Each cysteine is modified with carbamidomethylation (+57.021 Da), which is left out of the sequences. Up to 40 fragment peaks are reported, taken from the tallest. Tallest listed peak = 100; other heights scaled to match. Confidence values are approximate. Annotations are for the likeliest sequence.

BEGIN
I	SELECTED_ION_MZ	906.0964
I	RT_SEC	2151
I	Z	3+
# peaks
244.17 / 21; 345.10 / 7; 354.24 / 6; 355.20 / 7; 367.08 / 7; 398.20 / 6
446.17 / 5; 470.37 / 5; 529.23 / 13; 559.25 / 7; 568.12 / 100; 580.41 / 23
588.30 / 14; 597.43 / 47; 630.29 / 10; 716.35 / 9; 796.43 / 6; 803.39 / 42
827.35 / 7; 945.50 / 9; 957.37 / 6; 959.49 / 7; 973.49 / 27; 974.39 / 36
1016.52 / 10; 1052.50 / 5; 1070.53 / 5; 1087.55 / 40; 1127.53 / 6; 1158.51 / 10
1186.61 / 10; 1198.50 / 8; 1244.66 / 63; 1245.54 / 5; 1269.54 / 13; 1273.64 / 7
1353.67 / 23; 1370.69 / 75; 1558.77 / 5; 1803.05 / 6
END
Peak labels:
244.17: y2 +PK
588.30: y5 +SQE
716.35: y6 +Q
803.39: y7 +S
973.49: y9 +GL
1087.55: y10 +N
1186.61: y11 +V
1273.64: y12 +S
1370.69: y13 +P
1558.77: y15 +ST
529.23: b5
827.35: b8 +PSN
974.39: b9 +M[+15.9949]
1158.51: b11 +LA
1245.54: b12 +S
355.20: y3-H2O
1353.67: y13-NH3
957.37: b9-NH3
345.10: int. NDD
398.20: int. PSVN
446.17: int. PSNM[+15.9949]
559.25: int. PSNM[+15.9949]L
630.29: int. PSNM[+15.9949]LA
Best candidate: ALNDDPSNM[+15.9949]LASTPSVNGLSQSQEPK
Match confidence: very high
Chemical formula: C111H182N32O45S; Precursor error: +0.6 ppm; Backbone bonds with an ion: 14 of 25; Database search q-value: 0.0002; Residues whose order the peaks leave open: A1-D5, P6-N8, L10-A11, G18-L19, S22-E24, P25-K26

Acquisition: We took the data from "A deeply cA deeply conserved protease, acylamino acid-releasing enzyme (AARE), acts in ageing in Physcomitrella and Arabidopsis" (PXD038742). The study examines the role of acylamino acid-releasing enzymes (AARE), proteases acting on oxidized proteins, in plant ageing in the moss Physcomitrella and in Arabidopsis. Proteomics here covers immunoprecipitations of Citrine-tagged PpAARE isoforms from Physcomitrella protonema to identify the tagged protein and its interaction partners, including other AARE isoforms. Sample details: organism: Physcomitrella patens. The sample was digested using trypsin. For these measurements the instrument was Q Exactive.